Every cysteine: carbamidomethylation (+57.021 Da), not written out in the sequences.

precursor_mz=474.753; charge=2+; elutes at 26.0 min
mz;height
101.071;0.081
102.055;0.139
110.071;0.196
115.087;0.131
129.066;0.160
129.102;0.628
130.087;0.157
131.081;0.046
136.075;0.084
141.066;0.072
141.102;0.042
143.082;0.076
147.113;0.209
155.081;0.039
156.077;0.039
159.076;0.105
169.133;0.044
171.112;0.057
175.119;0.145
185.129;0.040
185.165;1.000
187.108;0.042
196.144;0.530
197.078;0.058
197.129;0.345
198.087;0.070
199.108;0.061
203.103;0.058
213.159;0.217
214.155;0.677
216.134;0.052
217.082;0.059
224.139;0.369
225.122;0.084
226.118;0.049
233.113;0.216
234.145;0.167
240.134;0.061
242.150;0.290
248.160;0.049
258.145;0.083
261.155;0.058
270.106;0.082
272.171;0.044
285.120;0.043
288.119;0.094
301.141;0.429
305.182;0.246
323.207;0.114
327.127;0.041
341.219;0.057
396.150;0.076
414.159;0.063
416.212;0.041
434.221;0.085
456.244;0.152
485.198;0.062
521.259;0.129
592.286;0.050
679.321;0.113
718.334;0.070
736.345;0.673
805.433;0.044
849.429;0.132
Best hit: VLGSASEASK
Reliability: 99%
Modifications: none
Chemical formula: C39H69N11O16
Backbone bonds with an ion: 9 of 9
Measured neutral mass: 947.491 Da
Order not fixed by the main ion series: none
Labelled peaks:
102.055 immonium E
129.102 y1-H2O
130.087 y1-NH3
147.113 y1
185.165 a2
213.159 b2
216.134 y2-H2O
234.145 y2
240.134 internal LGS-H2O
258.145 internal LGS
270.106 internal ASE-H2O
288.119 internal ASE
305.182 y3
416.212 y4-H2O
434.221 y4
521.259 y5
592.286 y6
679.321 y7
718.334 y8-H2O
736.345 y8
849.429 y9

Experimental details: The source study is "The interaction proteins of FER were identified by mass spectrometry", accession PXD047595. This one is from Arabidopsis thaliana. Immunoprecipitation-mass spectrometry was used to identify proteins interacting with the receptor-like kinase FERONIA in Arabidopsis, using FER-GFP transgenic plants. A control pull-down was compared with FER-GFP pull-downs at 0 h and 6 h. Conditions of this sample: genotype: FER-GFP transgenic; treatment: FER-GFP pull-down. Cleavage enzyme: trypsin. The spectra come from Q Exactive Plus, and fragmentation was by HCD.